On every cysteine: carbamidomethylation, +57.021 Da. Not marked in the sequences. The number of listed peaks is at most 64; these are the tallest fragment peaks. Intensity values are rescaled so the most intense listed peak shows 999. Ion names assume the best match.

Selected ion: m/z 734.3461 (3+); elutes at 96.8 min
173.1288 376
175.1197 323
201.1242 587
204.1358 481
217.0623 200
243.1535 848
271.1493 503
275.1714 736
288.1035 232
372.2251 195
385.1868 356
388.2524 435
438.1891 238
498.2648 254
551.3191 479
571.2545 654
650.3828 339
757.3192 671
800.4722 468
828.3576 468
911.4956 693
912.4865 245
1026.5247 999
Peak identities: y2 +GK = 204.1358 | y3 +A = 275.1714 | y4 +I = 388.2524 | y5 +Y = 551.3191 | y6 +V = 650.3828 | y9 +GGF = 911.4956 | y10 +D = 1026.5247 | b2 +[+26.0157]-IM = 271.1493 | b3 +N = 385.1868 | b5 +GE = 571.2545 | b7 +AD = 757.3192 | b8 +A = 828.3576 | a2 = 243.1535 | internal-SL-CO = 173.1288 | internal-SL = 201.1242
Potential peptides:
1. [+26.0157]-IMNGEADAM[+15.9949]SLDGGFVYIAGK (confidence 90%)
PTMs: an acetaldehyde adduct on the N-terminus and oxidation on M9 | Bonds covered: 12 of 20 | Source protein: Serotransferrin (TF, P02787) | Species: Homo sapiens | Observed mass: 2200.016 Da | Residues the ladder does not order: I1-M2, G4-E5, A6-D7, M9-L11, G13-F15, G20-K21

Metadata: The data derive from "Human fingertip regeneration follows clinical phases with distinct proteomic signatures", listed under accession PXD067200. The sample material stems from Homo sapiens. Conditions of this sample: material: wound fluid; clinical group: fingertip amputation wound; treatment: silicone finger cap. The digesting enzyme was trypsin. What were the spectra measured on? Q Exactive HF.